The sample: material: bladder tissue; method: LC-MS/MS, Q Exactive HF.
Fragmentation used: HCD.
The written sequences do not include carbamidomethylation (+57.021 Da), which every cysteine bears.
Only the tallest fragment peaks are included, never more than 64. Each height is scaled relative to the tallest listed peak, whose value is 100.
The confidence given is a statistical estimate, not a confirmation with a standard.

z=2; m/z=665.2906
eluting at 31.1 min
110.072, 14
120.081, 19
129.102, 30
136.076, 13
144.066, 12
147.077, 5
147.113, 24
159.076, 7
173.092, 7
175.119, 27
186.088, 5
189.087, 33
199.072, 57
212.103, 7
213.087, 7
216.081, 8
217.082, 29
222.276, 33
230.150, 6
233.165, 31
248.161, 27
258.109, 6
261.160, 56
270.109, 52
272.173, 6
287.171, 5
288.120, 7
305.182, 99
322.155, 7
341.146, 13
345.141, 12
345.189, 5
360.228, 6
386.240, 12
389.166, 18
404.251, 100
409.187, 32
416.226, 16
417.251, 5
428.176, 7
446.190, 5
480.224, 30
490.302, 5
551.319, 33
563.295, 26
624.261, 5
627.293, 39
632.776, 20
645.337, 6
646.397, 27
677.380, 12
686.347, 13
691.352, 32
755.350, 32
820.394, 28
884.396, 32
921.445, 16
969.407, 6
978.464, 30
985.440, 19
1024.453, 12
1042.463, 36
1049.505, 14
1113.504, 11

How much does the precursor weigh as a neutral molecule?
The m/z less the proton mass (1.00728), all multiplied by 2, is 1328.567 Da.

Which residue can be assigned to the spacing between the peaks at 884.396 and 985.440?
They sit 101.044 apart, and that matches threonine (T) (residue mass 101.048).

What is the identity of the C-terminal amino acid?
Arginine, i.e. R.

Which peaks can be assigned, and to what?
y1 +R 175.12, y2 +M(ox) 322.16, y3 +S 409.19, y4 +A 480.22, y5 +F 627.29, y6 +Q 755.35, y7 +E 884.40, y8 +T 985.44, y9 +G 1042.46, y10 +A 1113.50, b2 +DT 217.08, b3 +A 288.12, b4 +G 345.14, b5 +T 446.19, y3-CH4SO 345.19, y4-CH4SO 416.23, y5-CH4SO 563.30, y6-CH4SO 691.35, y7-CH4SO 820.39, y8-CH4SO 921.45, y9-CH4SO 978.46, y9-H2O 1024.45, y10-CH4SO 1049.51, b2-H2O 199.07, b3-H2O 270.11, b5-H2O 428.18, a2 189.09, F immonium 120.08

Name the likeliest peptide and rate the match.
1. DTAGTEQFASM(ox)R | 99%

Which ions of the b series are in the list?
b2, b3, b4 and b5.